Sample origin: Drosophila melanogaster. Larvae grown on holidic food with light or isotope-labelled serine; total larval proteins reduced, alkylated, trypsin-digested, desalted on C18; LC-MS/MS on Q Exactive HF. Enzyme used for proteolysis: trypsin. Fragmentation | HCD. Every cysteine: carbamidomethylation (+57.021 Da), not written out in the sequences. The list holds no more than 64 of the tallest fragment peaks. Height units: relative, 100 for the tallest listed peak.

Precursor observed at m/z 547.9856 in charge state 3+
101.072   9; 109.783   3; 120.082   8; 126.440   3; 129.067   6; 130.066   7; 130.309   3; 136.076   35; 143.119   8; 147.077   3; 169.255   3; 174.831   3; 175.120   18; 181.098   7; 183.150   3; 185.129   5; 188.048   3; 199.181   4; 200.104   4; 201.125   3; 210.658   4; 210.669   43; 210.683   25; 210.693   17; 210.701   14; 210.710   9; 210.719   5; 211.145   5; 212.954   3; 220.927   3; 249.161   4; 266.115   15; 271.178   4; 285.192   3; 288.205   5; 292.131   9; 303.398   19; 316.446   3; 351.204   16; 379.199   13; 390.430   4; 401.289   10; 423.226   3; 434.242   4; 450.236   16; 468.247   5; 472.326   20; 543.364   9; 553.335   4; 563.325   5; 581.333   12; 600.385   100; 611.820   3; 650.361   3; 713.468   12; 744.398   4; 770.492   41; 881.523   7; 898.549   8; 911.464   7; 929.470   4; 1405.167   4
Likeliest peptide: EGPLALYQGIGAALLR
Posterior probability: 0.99
Competing matches: -
Modifications: none | Monoisotopic mass: 1640.9250 Da | Precursor mass error: +6.1 ppm | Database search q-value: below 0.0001 | Protein match: Mitochondrial 2-oxoglutarate/malate carrier protein (Dmel\CG1907, Q9VAJ9) | Residues: 71-86
Peak assignments:
y1 175.120
y2 288.205
y3 401.289
y4 472.326
y5 543.364
y6 600.385
y7 713.468
y8 770.492
y9 898.549
b5 468.247
b6 581.333
b7 744.398
b9 929.470
y2-NH3 271.178
y9-NH3 881.523
b3-H2O 266.115
b4-H2O 379.199
b5-H2O 450.236
b6-H2O 563.325
b9-H2O 911.464
a6 553.335
internal-GA 129.067
internal-PL-CO 183.150
internal-LA 185.129
internal-GAA 200.104
internal-PL 211.145
internal-YQ 292.131
Imm-Q 101.072
Imm-Y 136.076